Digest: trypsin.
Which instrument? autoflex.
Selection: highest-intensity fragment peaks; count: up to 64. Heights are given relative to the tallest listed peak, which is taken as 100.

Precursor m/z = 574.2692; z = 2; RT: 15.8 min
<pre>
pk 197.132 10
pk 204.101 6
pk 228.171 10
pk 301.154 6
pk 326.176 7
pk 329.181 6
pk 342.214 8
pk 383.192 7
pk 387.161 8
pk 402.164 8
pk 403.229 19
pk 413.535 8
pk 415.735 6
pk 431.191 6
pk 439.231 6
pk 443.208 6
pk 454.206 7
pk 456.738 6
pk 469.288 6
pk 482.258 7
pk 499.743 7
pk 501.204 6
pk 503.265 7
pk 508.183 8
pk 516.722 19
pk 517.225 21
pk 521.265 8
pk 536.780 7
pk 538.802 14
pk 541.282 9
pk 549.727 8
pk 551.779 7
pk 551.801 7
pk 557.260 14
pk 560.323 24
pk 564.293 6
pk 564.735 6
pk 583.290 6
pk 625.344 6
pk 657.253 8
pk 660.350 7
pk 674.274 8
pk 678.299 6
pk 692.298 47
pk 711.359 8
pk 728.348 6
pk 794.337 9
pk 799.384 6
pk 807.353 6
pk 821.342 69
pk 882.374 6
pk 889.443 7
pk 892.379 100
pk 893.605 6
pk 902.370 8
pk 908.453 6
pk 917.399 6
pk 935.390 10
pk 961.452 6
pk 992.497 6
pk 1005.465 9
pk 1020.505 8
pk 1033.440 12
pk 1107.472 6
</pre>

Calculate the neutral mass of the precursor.
Result 1146.524 Da; calc: (m/z − 1.00728) × 2.

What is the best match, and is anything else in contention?
AAIAEC[Carbamidomethyl]EEVR - 99%

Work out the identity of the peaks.
228.171 a3+, 403.229 y3+, 692.298 y5+, 821.342 y6+, 892.379 y7+, 1005.465 y8+

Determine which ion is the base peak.
m/z 892.379 is assigned as y7+, that is, the last 7 residues (AECEEVR), charge 1+.

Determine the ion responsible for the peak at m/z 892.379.
What appears at m/z 892.379 is y7+, namely the last 7 residues (AECEEVR), charge 1+.